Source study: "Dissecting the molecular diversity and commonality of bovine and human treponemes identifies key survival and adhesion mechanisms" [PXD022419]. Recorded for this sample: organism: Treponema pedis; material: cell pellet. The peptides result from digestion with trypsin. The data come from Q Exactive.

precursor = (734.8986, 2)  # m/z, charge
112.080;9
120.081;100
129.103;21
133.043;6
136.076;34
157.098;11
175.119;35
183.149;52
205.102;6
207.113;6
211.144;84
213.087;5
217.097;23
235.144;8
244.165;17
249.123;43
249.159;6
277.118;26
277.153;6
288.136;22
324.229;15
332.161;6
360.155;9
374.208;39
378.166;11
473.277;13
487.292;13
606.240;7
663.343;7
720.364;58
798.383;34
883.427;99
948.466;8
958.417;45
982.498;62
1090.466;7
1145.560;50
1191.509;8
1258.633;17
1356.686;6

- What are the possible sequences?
  IPLYVYGGGSSVTR
Confidence: 0.99
Close rivals: none in contention

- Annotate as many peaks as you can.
    136.076 Y immonium
  175.119 y1
  183.149 a2
  211.144 b2
  249.159 LY-CO internal
  277.153 LY internal
  324.229 b3
  374.208 PLY internal
  473.277 PLYV internal
  487.292 b4
  663.343 y7
  720.364 y8
  883.427 y9
  982.498 y10
  1145.560 y11
  1258.633 y12